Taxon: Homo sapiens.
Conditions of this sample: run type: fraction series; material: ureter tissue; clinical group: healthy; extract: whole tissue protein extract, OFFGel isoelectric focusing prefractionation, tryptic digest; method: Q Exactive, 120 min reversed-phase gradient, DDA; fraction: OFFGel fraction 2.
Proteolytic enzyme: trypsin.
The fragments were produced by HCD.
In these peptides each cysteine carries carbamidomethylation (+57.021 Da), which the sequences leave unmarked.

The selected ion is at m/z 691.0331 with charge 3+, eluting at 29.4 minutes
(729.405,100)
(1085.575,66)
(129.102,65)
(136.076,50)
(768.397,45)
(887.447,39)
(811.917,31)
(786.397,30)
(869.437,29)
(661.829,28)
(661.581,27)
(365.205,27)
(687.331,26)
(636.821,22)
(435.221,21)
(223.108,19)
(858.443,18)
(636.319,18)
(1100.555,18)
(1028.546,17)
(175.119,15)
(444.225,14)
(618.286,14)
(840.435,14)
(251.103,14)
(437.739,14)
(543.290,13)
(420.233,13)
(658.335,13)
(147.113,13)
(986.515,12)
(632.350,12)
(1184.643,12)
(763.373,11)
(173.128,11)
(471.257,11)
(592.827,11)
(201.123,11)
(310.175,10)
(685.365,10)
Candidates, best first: {"VGGKESEVTVGGLEPGHKYK": 0.99}
Molecular formula: C91H147N25O30
Monoisotopic mass: 2070.0746 Da
Bonds covered: 12 of 19
Protein: Tenascin-X (TNXB, P22105)
Residues: 1418-1437
Order not shown by the fragments: V1-E5, S6-E7, G16-K18
Assignments:
147.113,y1
310.175,y2
632.350,y5
729.405,y6
365.205,y6(2+)
858.443,y7
1028.546,y9
1085.575,y10
543.290,y10(2+)
1184.643,y11
592.827,y11(2+)
471.257,b5
687.331,b7
786.397,b8
887.447,b9
444.225,b9(2+)
986.515,b10
1100.555,b12
840.435,y7-18
869.437,b9-18
435.221,b9-18(2+)
129.102,a2
173.128,int. VT-28
201.123,int. VT
420.233,int. PGHK
136.076,Imm-Y